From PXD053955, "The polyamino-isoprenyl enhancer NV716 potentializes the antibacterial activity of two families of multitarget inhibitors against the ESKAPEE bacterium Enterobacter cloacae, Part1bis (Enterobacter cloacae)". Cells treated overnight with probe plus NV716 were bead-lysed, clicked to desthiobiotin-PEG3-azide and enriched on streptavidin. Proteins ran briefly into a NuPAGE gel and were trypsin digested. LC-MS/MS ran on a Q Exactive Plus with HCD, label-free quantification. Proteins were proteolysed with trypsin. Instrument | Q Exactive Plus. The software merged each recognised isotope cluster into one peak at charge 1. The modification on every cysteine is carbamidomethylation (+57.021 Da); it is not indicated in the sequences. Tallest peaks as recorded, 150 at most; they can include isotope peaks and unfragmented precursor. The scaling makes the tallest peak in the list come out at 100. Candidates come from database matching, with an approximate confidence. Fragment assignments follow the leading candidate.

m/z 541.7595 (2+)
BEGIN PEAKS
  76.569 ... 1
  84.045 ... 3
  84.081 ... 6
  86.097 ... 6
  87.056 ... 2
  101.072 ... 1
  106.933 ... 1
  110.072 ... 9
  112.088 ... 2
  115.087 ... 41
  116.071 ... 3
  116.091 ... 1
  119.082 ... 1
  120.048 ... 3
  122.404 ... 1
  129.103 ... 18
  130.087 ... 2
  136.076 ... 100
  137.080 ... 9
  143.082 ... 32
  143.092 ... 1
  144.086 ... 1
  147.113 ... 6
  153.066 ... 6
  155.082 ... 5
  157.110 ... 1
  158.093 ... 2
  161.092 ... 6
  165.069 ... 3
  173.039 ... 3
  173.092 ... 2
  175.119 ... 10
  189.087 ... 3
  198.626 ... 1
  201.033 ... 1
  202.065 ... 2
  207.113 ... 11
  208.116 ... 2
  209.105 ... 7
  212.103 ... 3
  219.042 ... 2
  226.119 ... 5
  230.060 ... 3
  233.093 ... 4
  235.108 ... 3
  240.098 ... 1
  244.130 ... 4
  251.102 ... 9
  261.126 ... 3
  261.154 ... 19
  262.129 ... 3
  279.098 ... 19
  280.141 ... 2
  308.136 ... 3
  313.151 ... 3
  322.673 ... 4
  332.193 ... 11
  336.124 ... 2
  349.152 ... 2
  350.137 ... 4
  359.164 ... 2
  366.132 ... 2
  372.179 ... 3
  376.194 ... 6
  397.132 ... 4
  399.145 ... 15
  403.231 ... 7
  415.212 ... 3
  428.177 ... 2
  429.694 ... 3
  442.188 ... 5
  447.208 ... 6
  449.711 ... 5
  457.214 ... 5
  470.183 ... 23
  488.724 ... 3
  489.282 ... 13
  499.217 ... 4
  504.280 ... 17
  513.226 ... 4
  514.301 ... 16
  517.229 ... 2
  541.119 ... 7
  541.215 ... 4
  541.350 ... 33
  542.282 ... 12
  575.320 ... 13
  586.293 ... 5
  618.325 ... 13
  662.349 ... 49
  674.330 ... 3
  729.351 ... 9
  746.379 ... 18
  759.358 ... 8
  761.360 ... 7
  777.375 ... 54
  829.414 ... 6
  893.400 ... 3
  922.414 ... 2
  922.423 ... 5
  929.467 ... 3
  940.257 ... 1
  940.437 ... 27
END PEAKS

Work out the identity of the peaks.
147.113 -> y1 +K, 261.154 -> y2 +N, 332.193 -> y3 +A, 403.231 -> y4 +A, 504.280 -> y5 +T, 575.320 -> y6 +A, 662.349 -> y7 +S, 777.375 -> y8 +D, 940.437 -> y9 +Y, 143.082 -> b2 +AA, 129.103 -> y1-H2O, 130.087 -> y1-NH3, 244.130 -> y2-NH3, 322.673 -> y7-H2O++, 759.358 -> y8-H2O, 922.423 -> y9-H2O, 115.087 -> a2, 155.082 -> int. AT-H2O, 173.092 -> int. AT, 207.113 -> int. AY-CO, 235.108 -> int. AY, 251.102 -> int. YD-CO, 279.098 -> int. YD, 350.137 -> int. AYD, 366.132 -> int. YDS, 84.081 -> imm K-NH3, 87.056 -> imm N, 136.076 -> imm Y, 116.091 -> a2 isotope, 137.080 -> imm Y isotope, 144.086 -> b2 isotope, 208.116 -> int. AY-CO isotope

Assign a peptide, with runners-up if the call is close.
  AAYDSATAANK | near certain

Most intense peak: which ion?
m/z 136.076 is imm Y: the immonium ion of tyrosine.

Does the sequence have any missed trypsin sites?
No missed sites.